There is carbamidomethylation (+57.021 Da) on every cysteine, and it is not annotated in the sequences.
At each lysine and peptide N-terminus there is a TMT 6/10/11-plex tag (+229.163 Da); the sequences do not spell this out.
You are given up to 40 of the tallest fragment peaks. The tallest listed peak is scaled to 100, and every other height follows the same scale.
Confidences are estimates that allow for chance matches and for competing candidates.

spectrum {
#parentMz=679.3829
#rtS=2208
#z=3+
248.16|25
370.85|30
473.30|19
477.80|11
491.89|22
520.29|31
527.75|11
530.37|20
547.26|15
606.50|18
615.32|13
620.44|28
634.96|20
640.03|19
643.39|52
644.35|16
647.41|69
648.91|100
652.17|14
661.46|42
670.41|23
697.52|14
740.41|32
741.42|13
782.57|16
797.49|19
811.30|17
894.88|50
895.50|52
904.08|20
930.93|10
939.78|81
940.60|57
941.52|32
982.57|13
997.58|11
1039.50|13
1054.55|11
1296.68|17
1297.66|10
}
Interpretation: GQAGFPGGPGSPGLPGPK
Conf.: 85%
Runners-up: GQAGFPGGPGSPGPLGPK - 5%
The peaks leave doubt about the order of one residue pair.
Modified residues: only the fixed ones
Molecular formula: C87[13C]8H148N22[15N]2O25
Precursor error: +0.6 ppm
Share of listed intensity explained: 34%
Backbone bonds with an ion: 6 of 17
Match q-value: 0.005
Neutral mass: 2035.127 Da
Labelled peaks under the best match: y2 (473.30) | y3 (530.37) | y5 (740.41) | y5^2+ (370.85) | y6 (797.49) | y9^2+ (520.29) | y16^2+ (811.30) | b12^2+ (620.44) | b13 (1296.68) | b13^2+ (648.91) | b16^2+ (782.57) | b13-H2O^2+ (640.03) | y5 13C (741.42) | b13 13C (1297.66)

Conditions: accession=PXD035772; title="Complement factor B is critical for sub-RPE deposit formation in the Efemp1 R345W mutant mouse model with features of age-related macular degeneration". The material is from Mus musculus. Proteolysis was carried out with trypsin. The peptide ions were fragmented by CID; the mass spectrometer was Orbitrap Fusion Lumos. MS2 resolution: low (0.5 m/z tolerance).